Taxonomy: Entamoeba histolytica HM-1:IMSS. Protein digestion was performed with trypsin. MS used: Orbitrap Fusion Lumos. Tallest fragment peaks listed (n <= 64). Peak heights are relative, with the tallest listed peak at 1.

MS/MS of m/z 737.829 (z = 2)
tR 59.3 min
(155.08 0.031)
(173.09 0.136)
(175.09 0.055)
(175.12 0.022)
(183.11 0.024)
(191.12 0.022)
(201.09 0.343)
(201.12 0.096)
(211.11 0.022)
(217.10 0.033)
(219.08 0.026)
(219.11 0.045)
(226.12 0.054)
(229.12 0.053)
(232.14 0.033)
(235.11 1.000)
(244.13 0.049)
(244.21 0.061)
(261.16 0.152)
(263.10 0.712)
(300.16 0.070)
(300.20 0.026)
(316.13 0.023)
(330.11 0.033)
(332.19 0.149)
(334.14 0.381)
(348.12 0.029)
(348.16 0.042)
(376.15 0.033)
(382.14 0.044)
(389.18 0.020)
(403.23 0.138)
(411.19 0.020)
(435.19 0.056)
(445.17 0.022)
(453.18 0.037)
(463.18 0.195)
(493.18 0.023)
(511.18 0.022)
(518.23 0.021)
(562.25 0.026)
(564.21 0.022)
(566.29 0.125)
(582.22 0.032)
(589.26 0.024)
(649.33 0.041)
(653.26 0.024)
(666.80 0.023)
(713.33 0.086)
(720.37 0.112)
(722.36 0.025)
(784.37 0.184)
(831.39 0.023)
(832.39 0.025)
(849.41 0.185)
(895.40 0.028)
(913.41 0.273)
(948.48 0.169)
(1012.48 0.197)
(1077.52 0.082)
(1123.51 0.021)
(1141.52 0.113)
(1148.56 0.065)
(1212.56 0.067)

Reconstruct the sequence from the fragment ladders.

The precursor, m/z 737.829 with charge state 2+, has neutral mass 1473.643 Da.

Here is the y series, read from the C-terminus and starting from water plus a proton (19.018):
y2 261.16: +242.14 = a gap consistent with E + L/I, or K + N
y3 332.19: +71.03 = A
y4 403.23: +71.04 = A
y5 566.29: +163.06 = Y
y6 713.33: +147.04 = M(+15.99)
y7 784.37: +71.04 = A
y8 913.41: +129.04 = E
y9 1012.48: +99.07 = V
y10 1141.52: +129.04 = E
y11 1212.56: +71.04 = A
End of the y ladder to MH+: 262.09 = a gap consistent with D + F, or M + M

For the b series, read from the N-terminus and start from a proton (1.007):
b2 263.10: +262.09 = a gap consistent with D + F, or M + M
b3 334.14: +71.04 = A
b4 463.18: +129.04 = E
b5 562.25: +99.07 = V

So far the sequence reads (262.09 Da)AEVEAM(+15.99)YAA(242.14 Da), with masses in place of the unread parts.

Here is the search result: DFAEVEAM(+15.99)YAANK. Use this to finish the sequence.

The gap of 262.09 is DF, calculated 262.095.
The gap of 242.14 is NK, calculated 242.138.
The peptide's calculated mass is 1473.645 Da.

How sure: 99%
Matched peaks: 261.16: y2 +NK; 332.19: y3 +A; 403.23: y4 +A; 566.29: y5 +Y; 713.33: y6 +M(+15.99); 784.37: y7 +A; 913.41: y8 +E; 1012.48: y9 +V; 1141.52: y10 +E; 1212.56: y11 +A; 263.10: b2 +DF; 334.14: b3 +A; 463.18: b4 +E; 562.25: b5 +V; 244.13: y2-NH3; 649.33: y6-CH4SO; 720.37: y7-CH4SO; 849.41: y8-CH4SO; 895.40: y8-H2O; 948.48: y9-CH4SO; 1077.52: y10-CH4SO; 1123.51: y10-H2O; 1148.56: y11-CH4SO; 316.13: b3-H2O; 445.17: b4-H2O; 235.11: a2; 435.19: a4; 173.09: int AE-CO; 191.12: int FA-CO; 201.09: int AE; 201.12: int EV-CO; 211.11: int EV-H2O; 219.08: int AM(+15.99); 219.11: int FA; 229.12: int EV; 300.16: int AEV; 330.11: int EAM(+15.99)-H2O; 348.12: int EAM(+15.99); 348.16: int FAE; 382.14: int AM(+15.99)Y; 453.18: int AM(+15.99)YA